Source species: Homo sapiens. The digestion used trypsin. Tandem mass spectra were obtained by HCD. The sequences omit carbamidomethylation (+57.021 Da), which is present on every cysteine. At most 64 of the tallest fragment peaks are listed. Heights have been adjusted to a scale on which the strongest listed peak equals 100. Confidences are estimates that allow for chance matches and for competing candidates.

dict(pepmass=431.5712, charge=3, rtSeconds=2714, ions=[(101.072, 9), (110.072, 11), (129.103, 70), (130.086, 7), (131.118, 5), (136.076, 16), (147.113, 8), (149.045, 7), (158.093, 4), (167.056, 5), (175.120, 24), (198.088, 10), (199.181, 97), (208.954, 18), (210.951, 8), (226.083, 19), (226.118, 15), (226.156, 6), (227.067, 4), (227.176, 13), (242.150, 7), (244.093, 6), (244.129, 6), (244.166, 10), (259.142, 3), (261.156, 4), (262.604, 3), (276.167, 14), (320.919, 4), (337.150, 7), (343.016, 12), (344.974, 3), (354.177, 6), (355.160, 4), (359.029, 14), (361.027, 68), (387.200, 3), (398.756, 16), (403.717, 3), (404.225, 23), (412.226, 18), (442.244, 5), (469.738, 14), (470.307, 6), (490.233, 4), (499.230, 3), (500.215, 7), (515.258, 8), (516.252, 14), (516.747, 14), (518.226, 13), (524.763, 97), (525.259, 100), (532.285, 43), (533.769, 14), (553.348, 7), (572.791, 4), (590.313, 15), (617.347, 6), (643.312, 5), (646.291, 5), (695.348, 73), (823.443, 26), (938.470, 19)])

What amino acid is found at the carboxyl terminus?
R, arginine.

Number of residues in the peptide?
The peptide has 10 residues.

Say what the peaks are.
175.120 → y(1) +R
276.167 → y(2) +T
404.225 → y(3) +Q
532.285 → y(4) +Q
695.348 → y(5) +Y
823.443 → y(6) +K
412.226 → y(6)^2
938.470 → y(7) +D
469.738 → y(7)^2
533.769 → y(8)^2 +Q
590.313 → y(9)^2 +I
227.176 → b(2) +LI
158.093 → y(1)-NH3
259.142 → y(2)-NH3
387.200 → y(3)-NH3
515.258 → y(4)-NH3
524.763 → y(8)-H2O^2
525.259 → y(8)-NH3^2
199.181 → a(2)
242.150 → internal IQ
244.093 → internal QD
244.129 → internal DK
101.072 → imm Q
136.076 → imm Y

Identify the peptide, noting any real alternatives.
1. LIQDKYQQTR (confidence 99%)

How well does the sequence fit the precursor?
The calculated m/z comes out at 431.5701, for an error of +2.6 ppm.

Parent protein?
Tektin-3 (TEKT3, Q9BXF9), residues 127 to 136.

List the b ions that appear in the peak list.
b2.